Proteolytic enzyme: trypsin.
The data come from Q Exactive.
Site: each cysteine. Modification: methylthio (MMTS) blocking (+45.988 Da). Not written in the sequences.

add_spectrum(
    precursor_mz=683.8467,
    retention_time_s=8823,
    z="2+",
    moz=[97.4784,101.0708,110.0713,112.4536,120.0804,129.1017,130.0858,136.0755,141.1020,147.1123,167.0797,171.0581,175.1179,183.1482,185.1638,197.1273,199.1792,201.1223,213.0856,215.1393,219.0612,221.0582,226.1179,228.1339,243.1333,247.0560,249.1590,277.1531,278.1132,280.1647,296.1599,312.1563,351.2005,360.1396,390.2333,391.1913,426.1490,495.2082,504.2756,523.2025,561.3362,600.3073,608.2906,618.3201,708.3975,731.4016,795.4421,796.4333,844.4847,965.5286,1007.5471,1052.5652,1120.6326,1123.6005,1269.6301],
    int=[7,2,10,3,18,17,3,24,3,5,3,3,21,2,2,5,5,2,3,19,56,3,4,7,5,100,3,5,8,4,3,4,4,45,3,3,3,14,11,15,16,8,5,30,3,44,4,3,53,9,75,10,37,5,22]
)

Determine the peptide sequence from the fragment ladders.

Taking the precursor at m/z 683.8467 with its charge of 2+, we get a neutral mass of 1365.679 Da.

From a start of water plus a proton (19.018), the y ions read from the C-terminal end:
y1 175.1179: +156.1001 = R
y3 391.1913: +216.0734 = a gap, perhaps D + T, or E + S
y4 504.2756: +113.0843 = L/I
y5 618.3201: +114.0445 = N
y6 731.4016: +113.0815 = L/I
y7 844.4847: +113.0831 = L/I
y8 1007.5471: +163.0624 = Y
y9 1120.6326: +113.0855 = L/I
y10 1269.6301: +148.9975 = C(+45.99)
Step from the final y ion to the whole peptide (MH+): 97.06 = P

b series from the N-terminal end, starting value H+ (1.007):
b2 247.0560: +246.0487 = a gap, perhaps C(+45.99) + P, or D + M
b3 360.1396: +113.0836 = L/I
b4 523.2025: +163.0629 = Y

Result: PCLYLLNL(216.0734 Da)R, incomplete where a mass is shown. Each L may be isoleucine.

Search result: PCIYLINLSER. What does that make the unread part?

Gap 216.0734 -> SE (216.075)
Its calculated mass is 1365.678 Da, and the precursor gives 1365.679.

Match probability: 0.99
Assignments:
175.1179 → y1
391.1913 → y3
504.2756 → y4
618.3201 → y5
731.4016 → y6
844.4847 → y7
1007.5471 → y8
1120.6326 → y9
1269.6301 → y10
247.0560 → b2
360.1396 → b3
523.2025 → b4
600.3073 → y5-H2O
219.0612 → a2
495.2082 → a4
201.1223 → LS internal
228.1339 → IN internal
249.1590 → IY-CO internal
277.1531 → IY internal
426.1490 → CIY internal
136.0755 → Imm-Y